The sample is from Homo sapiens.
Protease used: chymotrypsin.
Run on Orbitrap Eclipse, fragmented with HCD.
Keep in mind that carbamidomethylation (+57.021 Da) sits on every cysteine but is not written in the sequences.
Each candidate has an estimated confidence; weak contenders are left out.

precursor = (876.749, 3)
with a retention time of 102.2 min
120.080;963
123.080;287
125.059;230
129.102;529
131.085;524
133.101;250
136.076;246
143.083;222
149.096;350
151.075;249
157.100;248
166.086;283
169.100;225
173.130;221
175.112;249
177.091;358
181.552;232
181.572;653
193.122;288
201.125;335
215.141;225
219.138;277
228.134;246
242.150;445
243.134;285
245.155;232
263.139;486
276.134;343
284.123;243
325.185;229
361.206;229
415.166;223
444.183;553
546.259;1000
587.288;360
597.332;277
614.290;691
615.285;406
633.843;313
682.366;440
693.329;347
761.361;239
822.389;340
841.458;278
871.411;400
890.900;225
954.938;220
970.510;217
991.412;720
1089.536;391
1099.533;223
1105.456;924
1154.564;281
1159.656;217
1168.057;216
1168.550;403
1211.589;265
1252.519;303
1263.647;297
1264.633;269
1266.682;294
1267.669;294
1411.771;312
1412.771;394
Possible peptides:
1) RGDDGIFDDNFIEERKQGLEQF (prob. 90%)
Mods: none
Theoretical neutral mass: 2627.2252 Da
Intensity explained: 26%
Bonds covered: 9 of 21
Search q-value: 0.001
Protein match: Sorting nexin-3 (SNX3, O60493)
Protein positions: 104-125
Species: Homo sapiens
Observed mass: 2627.225 Da
Matched peaks:
Imm-F	120.08
y1+	166.09
y2-H2O+	276.13
b4+	444.18
b6+	614.29
b7+	761.36
b9+	991.41
b10+	1105.46
b20++	1168.06
b20++ iso1	1168.55
b11+	1252.52
y10+	1263.65